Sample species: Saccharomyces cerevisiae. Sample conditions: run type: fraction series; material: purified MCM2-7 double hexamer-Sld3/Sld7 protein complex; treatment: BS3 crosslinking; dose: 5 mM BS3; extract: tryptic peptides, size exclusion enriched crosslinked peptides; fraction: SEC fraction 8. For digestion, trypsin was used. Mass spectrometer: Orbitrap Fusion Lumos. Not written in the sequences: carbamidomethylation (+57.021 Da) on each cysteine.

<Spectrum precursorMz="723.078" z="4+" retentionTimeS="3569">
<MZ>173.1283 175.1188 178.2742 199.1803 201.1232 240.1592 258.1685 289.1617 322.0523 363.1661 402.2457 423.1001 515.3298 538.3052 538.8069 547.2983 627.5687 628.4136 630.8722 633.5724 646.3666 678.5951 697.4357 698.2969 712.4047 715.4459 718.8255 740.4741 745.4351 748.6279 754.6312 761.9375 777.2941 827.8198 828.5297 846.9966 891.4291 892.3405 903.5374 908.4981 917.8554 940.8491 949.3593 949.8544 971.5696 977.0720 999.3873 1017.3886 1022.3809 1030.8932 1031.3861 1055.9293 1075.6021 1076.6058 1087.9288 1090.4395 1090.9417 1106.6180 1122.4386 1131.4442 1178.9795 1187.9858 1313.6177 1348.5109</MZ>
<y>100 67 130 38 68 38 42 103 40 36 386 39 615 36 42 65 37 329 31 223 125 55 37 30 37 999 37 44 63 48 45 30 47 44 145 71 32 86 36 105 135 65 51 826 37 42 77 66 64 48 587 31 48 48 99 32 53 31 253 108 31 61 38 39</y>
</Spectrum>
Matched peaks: none made
Rank 1: no reliable match